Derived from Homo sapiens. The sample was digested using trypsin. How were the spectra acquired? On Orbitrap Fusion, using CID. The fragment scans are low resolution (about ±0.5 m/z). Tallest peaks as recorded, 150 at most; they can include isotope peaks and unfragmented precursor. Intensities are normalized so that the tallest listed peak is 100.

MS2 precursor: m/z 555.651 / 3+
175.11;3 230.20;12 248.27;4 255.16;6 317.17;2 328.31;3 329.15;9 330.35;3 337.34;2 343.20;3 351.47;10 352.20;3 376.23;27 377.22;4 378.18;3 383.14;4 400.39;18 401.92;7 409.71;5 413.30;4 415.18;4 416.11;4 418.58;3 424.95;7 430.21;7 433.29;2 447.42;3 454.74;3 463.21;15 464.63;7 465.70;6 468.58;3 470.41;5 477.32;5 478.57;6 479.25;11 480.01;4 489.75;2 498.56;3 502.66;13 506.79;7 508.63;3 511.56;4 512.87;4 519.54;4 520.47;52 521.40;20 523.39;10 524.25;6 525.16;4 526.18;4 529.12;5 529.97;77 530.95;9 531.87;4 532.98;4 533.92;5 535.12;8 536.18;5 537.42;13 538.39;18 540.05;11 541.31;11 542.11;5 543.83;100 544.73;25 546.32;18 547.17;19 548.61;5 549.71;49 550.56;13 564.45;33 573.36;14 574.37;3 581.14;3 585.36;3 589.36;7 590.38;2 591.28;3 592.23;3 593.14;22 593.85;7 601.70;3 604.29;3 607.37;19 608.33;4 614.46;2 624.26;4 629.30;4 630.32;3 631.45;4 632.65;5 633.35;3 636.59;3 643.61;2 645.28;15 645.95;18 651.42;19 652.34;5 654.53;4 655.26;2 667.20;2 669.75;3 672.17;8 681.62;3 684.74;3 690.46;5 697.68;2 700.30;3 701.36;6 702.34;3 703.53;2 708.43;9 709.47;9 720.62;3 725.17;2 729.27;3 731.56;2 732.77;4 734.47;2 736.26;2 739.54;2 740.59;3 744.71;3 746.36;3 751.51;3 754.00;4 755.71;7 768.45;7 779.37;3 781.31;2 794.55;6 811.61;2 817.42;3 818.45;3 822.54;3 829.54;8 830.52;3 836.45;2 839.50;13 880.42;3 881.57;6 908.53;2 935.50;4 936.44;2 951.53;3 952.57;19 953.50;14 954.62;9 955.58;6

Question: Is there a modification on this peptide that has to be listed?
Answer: The answer is yes: a TMT 6/10/11-plex tag on the N-terminus and a TMT 6/10/11-plex tag on K12.

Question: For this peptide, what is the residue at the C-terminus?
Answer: It is lysine (K).

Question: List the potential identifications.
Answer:
1. [TMT6plex]-VAPGFQQTSGSK[TMT6plex] 99%

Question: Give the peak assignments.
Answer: 329.15 b1+, 376.23 y1+, 377.22 y1+ 13C, 400.39 b2+, 463.21 y2+, 479.25 b7++ or b3-H2O+, 520.47 y3+, 521.40 y3+ 13C, 529.97 b8++, 549.71 precursor-H2O+++, 564.45 b9-H2O++, 573.36 b9++, 607.37 y4+, 608.33 y4+ 13C, 645.28 b11++, 701.36 b5+, 702.34 b5+ 13C, 708.43 y5+, 829.54 b6+, 830.52 b6+ 13C, 836.45 y6+